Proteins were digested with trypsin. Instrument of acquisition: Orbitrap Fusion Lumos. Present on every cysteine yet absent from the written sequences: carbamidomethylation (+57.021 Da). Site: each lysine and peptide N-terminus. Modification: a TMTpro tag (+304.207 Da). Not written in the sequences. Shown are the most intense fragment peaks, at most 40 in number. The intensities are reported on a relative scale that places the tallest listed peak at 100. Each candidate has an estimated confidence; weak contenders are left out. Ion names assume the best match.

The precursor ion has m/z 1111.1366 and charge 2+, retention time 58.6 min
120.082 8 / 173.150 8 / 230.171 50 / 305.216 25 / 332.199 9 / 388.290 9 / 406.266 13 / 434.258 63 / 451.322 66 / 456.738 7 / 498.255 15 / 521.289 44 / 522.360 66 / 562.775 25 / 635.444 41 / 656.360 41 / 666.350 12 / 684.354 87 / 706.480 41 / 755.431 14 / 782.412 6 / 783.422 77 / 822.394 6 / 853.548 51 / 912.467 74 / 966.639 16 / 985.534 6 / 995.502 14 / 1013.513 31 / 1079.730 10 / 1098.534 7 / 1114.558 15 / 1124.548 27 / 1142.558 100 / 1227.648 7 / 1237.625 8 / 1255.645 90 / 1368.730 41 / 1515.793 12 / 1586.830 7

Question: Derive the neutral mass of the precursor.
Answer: (m/z − 1.00728) × 2 = 2220.259 Da.

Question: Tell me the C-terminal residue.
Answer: Lysine, K.

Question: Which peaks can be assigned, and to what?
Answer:
120.082: imm F
305.216: cleaved tag
332.199: int(IFA)
406.266: a1
434.258: b1
451.322: y1
521.289: b2
522.360: y2
635.444: y3
656.360: a3
666.350: b3-H2O
684.354: b3
706.480: y4
755.431: a4
783.422: b4
853.548: y5
912.467: b5
966.639: y6
995.502: b6-H2O
1013.513: b6
1114.558: a7
1124.548: b7-H2O
1142.558: b7
1227.648: a8
1237.625: b8-H2O
1255.645: b8
1368.730: b9
1515.793: b10
1586.830: b11

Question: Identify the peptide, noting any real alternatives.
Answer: ESYVETELIFALAK (0.99)

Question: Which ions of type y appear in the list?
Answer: y1, y2, y3, y4, y5 and y6.

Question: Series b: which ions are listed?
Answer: b1, b2, b3, b4, b5, b6, b7, b8, b9, b10 and b11.

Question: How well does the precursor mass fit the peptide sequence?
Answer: Theory gives m/z 1111.1342; the error is then +2.1 ppm.

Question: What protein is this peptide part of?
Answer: Clathrin heavy chain 1 (Cltc, Q68FD5), residues 1166 to 1179; the same sequence is also encoded elsewhere (other genes: 1).